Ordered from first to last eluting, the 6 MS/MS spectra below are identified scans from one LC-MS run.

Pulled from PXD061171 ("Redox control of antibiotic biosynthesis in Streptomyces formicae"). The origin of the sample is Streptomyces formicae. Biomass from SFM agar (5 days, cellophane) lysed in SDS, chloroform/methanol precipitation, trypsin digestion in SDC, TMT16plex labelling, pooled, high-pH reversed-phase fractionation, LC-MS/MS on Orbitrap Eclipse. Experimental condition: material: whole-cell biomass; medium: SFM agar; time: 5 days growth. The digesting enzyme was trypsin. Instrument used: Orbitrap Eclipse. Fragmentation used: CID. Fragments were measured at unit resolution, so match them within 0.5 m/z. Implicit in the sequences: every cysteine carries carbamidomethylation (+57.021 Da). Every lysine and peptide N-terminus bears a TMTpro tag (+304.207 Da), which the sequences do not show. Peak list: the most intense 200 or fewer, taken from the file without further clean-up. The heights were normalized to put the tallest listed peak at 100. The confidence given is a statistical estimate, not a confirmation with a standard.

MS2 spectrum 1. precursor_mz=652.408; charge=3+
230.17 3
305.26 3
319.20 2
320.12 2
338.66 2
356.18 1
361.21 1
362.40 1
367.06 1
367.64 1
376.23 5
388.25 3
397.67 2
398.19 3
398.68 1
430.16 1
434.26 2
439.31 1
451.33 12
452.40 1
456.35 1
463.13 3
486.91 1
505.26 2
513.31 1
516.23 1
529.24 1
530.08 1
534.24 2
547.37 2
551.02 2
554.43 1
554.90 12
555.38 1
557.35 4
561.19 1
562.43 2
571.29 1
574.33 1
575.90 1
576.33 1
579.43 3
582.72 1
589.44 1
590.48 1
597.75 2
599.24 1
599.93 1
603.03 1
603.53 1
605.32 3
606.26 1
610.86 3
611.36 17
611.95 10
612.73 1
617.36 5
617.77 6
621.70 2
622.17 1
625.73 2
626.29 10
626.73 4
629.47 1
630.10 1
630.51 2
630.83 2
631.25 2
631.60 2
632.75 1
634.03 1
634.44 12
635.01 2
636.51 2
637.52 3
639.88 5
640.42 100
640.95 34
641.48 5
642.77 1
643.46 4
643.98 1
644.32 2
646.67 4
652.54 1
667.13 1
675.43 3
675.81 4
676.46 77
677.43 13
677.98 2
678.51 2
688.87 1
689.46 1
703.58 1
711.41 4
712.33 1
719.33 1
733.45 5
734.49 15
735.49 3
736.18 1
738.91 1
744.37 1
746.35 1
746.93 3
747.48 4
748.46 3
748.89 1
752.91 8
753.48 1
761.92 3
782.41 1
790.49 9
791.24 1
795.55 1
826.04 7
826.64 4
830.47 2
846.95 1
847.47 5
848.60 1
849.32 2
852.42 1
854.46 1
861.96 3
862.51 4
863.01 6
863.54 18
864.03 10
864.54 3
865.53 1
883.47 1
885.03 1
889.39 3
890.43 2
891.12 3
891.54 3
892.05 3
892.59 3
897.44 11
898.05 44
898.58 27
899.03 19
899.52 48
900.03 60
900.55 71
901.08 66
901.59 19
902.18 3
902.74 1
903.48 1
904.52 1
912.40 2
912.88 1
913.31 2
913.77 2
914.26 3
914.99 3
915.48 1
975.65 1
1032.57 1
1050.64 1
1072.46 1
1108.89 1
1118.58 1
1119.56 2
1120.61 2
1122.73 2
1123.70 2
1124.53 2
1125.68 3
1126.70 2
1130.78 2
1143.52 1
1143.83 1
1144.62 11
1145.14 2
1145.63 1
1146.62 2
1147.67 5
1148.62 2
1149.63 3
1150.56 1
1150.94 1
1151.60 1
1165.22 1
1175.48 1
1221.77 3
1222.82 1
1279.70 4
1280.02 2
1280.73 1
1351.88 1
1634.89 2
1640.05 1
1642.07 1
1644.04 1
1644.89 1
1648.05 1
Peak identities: 376.23 b1, 451.33 y1, 452.40 y1 M+1, 534.24 b3, 554.90 y4++, 579.43 y2, 605.32 b4, 606.26 b4 M+1, 611.36 y5++, 640.42 b7++, 676.46 y3, 677.43 y3 M+1, 711.41 y7++, 734.49 b5, 735.49 b5 M+1, 746.93 y8++, 752.91 b9++, 790.49 y9++, 847.47 b6, 848.60 b6 M+1, 1221.77 y5, 1222.82 y5 M+1, 1279.70 b7
Sequence: ASAAELKPQK (near certain, 99%)

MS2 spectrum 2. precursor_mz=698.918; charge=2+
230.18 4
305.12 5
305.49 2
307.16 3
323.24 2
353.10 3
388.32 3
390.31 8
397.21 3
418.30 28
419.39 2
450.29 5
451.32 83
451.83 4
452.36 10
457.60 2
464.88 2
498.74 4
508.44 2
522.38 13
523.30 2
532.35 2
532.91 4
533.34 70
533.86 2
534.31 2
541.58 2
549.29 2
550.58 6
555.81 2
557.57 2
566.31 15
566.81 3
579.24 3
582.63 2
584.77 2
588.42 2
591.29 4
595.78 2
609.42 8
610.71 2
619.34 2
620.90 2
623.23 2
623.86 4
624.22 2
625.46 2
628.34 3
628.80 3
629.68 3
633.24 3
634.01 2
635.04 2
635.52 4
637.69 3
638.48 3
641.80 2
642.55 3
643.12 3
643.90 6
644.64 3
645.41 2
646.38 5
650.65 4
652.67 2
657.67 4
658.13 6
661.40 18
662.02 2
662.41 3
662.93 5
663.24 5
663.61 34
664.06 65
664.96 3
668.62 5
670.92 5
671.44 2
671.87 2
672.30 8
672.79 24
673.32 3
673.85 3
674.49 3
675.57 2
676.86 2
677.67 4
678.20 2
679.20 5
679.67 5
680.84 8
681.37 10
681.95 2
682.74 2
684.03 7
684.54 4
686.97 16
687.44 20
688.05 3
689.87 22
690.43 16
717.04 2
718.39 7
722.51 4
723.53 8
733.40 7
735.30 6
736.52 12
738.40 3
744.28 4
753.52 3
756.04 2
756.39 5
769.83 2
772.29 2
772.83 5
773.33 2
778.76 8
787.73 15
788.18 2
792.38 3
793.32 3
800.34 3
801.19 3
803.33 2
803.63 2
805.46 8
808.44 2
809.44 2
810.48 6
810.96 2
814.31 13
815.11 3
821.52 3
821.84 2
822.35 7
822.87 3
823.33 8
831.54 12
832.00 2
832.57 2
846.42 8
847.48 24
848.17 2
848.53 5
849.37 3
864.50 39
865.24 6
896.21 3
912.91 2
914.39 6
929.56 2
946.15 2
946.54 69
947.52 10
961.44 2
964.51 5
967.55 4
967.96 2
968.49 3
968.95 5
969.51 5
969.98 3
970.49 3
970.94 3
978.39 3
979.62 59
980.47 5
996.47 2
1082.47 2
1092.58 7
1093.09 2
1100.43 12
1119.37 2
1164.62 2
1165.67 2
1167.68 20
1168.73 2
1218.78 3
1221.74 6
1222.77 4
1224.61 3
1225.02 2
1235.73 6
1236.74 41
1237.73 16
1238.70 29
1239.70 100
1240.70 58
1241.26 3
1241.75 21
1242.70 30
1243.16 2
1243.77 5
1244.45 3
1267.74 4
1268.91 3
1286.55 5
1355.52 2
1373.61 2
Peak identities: 390.31 a1, 418.30 b1, 419.39 b1 M+1, 451.32 y1, 533.34 b2, 549.29 y2-NH3, 566.31 y2, 661.40 b3, 689.87 precursor-H2O++, 736.52 y4, 831.54 b5, 847.48 y5-NH3, 864.50 y5, 946.54 b6, 947.52 b6 M+1, 979.62 y6, 980.47 y6 M+1
Sequence: IDQGLDK (near certain, 99%)

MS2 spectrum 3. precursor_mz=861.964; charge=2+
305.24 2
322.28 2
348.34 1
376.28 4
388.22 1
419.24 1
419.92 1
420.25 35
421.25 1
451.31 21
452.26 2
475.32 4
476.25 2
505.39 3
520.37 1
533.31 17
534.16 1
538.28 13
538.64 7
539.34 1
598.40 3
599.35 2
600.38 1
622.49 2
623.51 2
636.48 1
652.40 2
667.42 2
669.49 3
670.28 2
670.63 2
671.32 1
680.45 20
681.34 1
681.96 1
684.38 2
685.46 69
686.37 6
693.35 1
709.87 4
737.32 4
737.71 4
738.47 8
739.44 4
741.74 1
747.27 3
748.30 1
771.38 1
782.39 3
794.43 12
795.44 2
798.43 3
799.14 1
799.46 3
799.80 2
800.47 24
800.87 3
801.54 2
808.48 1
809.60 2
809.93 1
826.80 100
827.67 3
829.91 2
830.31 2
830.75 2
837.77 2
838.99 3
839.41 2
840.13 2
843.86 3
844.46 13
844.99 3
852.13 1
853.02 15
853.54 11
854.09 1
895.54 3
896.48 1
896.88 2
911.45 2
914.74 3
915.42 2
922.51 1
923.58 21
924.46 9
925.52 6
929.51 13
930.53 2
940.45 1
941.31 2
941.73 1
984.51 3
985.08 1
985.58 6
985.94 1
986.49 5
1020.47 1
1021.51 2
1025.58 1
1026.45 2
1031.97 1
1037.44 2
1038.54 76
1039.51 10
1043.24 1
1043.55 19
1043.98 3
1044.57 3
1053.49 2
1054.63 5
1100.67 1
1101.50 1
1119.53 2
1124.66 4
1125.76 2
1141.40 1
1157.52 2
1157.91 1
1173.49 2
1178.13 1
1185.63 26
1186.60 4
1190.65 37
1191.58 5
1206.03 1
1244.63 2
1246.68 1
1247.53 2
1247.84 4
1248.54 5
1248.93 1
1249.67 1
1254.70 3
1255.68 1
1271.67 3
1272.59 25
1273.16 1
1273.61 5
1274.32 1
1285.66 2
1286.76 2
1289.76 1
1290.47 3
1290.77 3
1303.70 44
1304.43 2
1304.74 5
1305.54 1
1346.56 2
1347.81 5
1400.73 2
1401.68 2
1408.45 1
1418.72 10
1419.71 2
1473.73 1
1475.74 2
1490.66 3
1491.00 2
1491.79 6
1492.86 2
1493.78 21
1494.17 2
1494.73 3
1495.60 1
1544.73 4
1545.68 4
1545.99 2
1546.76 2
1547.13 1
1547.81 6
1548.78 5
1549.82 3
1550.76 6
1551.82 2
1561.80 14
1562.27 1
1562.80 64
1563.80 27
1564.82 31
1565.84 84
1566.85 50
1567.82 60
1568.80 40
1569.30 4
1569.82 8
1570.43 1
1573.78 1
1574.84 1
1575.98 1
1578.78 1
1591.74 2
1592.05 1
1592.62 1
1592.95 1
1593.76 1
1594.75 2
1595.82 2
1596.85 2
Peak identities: 420.25 b1, 421.25 b1 M+1, 451.31 y1, 452.26 y1 M+1, 505.39 a2, 533.31 b2, 534.16 b2 M+1, 538.28 y2, 680.45 b3, 681.34 b3 M+1, 685.46 y3, 686.37 y3 M+1, 782.39 y4-H2O, 794.43 b4, 795.44 b4 M+1, 800.47 y4, 853.02 precursor-H2O++, 895.54 a5, 923.58 b5, 924.46 b5 M+1, 929.51 y5, 930.53 y5 M+1, 1021.51 b6-NH3, 1038.54 b6, 1039.51 b6 M+1, 1043.55 y6, 1185.63 b7, 1186.60 b7 M+1, 1190.65 y7, 1191.58 y7 M+1, 1244.63 a8, 1254.70 b8-H2O, 1272.59 b8, 1303.70 y8
Sequence: DIFNEDFSK (near certain, 99%)

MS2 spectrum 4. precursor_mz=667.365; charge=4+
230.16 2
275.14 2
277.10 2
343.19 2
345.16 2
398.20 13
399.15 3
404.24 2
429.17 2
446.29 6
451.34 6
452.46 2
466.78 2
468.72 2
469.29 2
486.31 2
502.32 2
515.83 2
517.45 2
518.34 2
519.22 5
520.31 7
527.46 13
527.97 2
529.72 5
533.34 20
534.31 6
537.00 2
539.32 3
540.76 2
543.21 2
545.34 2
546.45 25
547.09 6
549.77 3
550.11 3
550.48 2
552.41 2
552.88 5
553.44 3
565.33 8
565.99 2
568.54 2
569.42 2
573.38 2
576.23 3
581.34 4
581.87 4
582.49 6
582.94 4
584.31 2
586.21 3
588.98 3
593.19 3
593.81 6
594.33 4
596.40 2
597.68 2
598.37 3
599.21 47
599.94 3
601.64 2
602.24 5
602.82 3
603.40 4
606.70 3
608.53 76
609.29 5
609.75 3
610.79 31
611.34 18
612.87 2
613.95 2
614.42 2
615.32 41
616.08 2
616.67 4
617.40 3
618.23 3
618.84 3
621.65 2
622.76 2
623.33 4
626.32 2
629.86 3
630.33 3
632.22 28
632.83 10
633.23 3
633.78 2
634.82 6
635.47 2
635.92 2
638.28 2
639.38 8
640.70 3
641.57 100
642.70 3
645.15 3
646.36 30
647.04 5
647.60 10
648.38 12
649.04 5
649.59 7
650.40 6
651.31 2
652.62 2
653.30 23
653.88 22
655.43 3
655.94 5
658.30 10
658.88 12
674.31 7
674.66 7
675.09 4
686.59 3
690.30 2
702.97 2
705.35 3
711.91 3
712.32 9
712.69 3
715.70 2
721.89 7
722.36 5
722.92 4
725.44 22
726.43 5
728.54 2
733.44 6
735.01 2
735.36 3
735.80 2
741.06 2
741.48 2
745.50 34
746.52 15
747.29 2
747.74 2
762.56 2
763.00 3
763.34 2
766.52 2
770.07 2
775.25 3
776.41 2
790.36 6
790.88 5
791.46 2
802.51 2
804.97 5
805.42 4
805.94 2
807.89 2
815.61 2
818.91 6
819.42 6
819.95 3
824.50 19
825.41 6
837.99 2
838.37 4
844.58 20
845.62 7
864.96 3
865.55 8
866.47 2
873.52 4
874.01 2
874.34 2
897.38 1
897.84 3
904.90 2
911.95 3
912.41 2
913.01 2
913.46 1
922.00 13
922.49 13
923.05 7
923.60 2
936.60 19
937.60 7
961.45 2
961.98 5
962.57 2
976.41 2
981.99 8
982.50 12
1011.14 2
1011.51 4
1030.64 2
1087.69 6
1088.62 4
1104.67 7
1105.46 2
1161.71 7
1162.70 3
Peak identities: 446.29 y4, 527.46 b12+++, 533.34 y5, 534.31 y5 M+1, 539.32 b2, 546.45 b13+++, 565.33 b8++, 608.53 b14+++, 615.32 y17+++, 639.38 y12-H2O++, 641.57 b15+++, 646.36 y6, 648.38 y12++ or y18+++, 712.32 b17+++, 725.44 b4, 726.43 b4 M+1, 745.50 y7, 746.52 y7 M+1, 824.50 b5, 825.41 b5 M+1, 844.58 y8, 845.62 y8 M+1, 922.00 y17++, 1087.69 y10, 1088.62 y10 M+1
Sequence: YAGEVPHAELAHGWVVLSTVAR (near certain, 99%)

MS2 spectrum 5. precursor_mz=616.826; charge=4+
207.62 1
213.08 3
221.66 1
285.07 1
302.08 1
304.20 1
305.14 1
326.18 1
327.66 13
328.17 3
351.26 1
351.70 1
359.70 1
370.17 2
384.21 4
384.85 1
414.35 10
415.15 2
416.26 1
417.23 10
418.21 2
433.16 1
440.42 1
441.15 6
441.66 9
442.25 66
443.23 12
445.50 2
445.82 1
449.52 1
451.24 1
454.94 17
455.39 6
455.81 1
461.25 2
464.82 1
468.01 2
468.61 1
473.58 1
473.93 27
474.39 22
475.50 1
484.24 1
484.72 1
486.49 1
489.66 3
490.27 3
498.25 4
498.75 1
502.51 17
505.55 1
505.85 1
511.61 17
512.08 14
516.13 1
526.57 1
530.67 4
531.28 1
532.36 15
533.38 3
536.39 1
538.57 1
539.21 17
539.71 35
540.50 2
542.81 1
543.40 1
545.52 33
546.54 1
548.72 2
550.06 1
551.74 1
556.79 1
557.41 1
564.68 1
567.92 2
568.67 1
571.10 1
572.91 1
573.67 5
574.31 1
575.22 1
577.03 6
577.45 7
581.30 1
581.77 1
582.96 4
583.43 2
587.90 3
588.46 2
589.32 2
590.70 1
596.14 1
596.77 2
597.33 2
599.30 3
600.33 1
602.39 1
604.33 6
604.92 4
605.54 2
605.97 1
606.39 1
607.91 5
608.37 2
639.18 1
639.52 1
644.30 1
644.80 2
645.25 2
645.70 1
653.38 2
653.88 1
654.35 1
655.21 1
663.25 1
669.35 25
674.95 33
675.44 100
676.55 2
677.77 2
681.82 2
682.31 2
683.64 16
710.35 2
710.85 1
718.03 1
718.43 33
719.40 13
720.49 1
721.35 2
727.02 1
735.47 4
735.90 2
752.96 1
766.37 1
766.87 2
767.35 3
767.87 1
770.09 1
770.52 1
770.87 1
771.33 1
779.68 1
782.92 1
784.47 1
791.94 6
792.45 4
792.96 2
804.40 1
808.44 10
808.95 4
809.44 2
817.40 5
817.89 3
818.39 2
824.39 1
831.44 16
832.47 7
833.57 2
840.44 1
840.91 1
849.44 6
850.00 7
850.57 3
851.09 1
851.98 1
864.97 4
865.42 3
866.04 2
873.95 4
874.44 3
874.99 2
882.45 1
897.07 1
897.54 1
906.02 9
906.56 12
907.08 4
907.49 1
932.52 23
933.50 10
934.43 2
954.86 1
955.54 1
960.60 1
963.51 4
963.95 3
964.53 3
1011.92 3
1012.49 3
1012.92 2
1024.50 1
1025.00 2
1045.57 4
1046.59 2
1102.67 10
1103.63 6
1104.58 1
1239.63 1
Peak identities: 327.66 b3++, 384.21 b4++, 414.35 a1 or y10+++, 417.23 y3, 418.21 y3 M+1, 441.66 b5++, 442.25 b1, 443.23 b1 M+1, 454.94 b9+++, 473.93 b10+++, 498.25 b6++, 511.61 b11+++, 532.36 y4, 533.38 y4 M+1, 539.21 b2, 545.52 b12+++, 675.44 y17+++, 683.64 b15+++, 710.35 b10++, 718.43 y5, 719.40 y5 M+1, 735.47 y12++, 791.94 y13++, 808.44 b12-H2O++, 817.40 b12++, 831.44 y6, 832.47 y6 M+1, 849.44 y14++, 873.95 b13++, 906.02 y15++, 932.52 y7, 933.50 y7 M+1, 963.51 y16++, 1045.57 y8, 1046.59 y8 M+1, 1102.67 y9, 1103.63 y9 M+1
Sequence: HPDLDITEHGLTLWDLER (near certain, 99%)

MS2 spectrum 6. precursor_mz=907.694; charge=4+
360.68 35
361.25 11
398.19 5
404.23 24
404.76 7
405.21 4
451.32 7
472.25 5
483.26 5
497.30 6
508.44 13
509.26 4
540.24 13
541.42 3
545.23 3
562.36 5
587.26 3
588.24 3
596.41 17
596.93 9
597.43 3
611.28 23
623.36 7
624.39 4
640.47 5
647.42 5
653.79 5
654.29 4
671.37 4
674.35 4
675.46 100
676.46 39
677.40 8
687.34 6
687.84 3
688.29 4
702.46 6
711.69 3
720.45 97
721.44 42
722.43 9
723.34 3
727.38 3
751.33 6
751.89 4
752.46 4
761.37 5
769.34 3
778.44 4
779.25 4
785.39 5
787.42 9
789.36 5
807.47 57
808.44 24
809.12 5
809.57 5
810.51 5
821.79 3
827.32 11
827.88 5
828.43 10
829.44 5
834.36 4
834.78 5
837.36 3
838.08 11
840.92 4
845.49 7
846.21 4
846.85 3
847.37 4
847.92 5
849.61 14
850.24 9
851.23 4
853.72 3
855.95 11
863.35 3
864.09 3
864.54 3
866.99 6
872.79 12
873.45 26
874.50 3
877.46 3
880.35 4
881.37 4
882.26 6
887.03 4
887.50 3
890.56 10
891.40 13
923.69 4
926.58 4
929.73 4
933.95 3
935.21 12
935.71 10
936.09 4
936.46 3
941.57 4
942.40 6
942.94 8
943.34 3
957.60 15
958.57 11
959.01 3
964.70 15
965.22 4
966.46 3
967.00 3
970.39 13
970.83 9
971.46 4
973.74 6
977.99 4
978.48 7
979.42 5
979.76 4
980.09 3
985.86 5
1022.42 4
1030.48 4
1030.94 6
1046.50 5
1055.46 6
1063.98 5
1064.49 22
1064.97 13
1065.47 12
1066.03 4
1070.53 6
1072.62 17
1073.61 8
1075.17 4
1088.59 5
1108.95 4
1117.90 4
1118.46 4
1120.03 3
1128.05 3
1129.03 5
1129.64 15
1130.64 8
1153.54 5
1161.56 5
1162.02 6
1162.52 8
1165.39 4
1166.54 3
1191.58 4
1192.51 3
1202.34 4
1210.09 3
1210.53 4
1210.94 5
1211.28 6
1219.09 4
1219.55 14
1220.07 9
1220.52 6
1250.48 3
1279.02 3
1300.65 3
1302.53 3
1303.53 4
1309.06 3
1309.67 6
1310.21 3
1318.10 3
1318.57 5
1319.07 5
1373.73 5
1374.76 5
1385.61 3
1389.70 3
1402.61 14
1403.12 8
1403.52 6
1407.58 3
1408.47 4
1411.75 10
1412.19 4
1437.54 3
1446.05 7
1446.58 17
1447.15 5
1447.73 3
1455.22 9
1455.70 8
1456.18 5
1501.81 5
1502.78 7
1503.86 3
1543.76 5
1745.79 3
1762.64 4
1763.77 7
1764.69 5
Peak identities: 360.68 y4++, 404.23 b1 or y5++, 451.32 y1, 508.44 y2, 509.26 y2 M+1, 562.36 b3, 596.41 y8++, 623.36 y3, 624.39 y3 M+1, 675.46 b4, 676.46 b4 M+1, 702.46 y4-H2O, 720.45 y4, 721.44 y4 M+1, 807.47 y5, 808.44 y5 M+1, 849.61 y12++, 957.60 b7, 958.57 b7 M+1, 1072.62 b8, 1073.61 b8 M+1, 1129.64 b9, 1130.64 b9 M+1, 1191.58 y8, 1192.51 y8 M+1, 1219.55 b20++, 1373.73 b11, 1374.76 b11 M+1, 1501.81 b12
Sequence: VTGLPGQDGPFQDGAWEDFDPTWSPDGK (near certain, 99%)